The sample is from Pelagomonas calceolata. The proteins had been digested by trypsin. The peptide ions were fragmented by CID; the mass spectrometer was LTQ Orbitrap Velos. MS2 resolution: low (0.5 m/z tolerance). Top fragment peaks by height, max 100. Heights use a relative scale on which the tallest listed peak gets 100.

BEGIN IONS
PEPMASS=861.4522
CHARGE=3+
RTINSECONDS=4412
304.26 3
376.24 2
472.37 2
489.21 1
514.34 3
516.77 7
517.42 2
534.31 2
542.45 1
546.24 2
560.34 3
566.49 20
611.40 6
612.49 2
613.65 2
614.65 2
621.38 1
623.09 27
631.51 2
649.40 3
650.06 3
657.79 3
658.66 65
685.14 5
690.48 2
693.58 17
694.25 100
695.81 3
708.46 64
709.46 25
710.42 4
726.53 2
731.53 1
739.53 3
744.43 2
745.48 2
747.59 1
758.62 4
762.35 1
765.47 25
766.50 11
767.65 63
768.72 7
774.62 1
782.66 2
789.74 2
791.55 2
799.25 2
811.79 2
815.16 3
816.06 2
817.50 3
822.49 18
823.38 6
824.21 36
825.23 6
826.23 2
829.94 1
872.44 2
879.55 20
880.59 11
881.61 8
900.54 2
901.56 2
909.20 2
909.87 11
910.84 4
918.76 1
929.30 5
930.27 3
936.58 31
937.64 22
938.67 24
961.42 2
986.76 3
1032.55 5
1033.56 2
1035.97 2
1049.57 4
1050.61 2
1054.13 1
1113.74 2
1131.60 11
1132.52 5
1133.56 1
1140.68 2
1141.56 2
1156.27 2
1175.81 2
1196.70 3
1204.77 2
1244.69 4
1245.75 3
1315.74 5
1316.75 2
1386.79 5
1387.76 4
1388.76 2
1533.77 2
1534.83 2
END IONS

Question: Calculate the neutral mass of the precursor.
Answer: It comes to 2581.335 Da, via (m/z − 1.00728) × 3.

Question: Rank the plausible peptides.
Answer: [TMT6plex]-GSSVNDGDAVLAAFLGGGGPPPLER - confident, 99%

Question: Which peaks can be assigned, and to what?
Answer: 304.26: y2 | 514.34: y4 | 560.34: b4 | 566.49: b10²⁺ | 611.40: y5 | 612.49: y5 13C | 623.09: b11²⁺ | 649.40: b12-H2O²⁺ | 658.66: b12²⁺ | 690.48: y6-H2O | 694.25: b13²⁺ | 708.46: y6 | 709.46: y6 13C | 765.47: y7 | 766.50: y7 13C | 767.65: b14²⁺ | 822.49: y8 | 823.38: y8 13C | 824.21: b15²⁺ | 879.55: y9 | 880.59: y9 13C | 909.87: b18²⁺ | 936.58: y10 | 937.64: y10 13C | 961.42: b8 | 1049.57: y11 | 1050.61: y11 13C | 1131.60: b10 | 1132.52: b10 13C | 1196.70: y12 | 1244.69: b11 | 1245.75: b11 13C | 1315.74: b12 | 1316.75: b12 13C | 1386.79: b13 | 1387.76: b13 13C | 1533.77: b14 | 1534.83: b14 13C

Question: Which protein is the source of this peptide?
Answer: Ubiquitin-like domain-containing protein (PECAL_5P24660, A0A8J2SXF5), residues 245 to 269.

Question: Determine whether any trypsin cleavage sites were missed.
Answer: Count: 0.

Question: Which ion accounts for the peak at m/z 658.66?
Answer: That's b12²⁺ at m/z 658.66, in other words the first 12 residues (GSSVNDGDAVLA), charge 2+.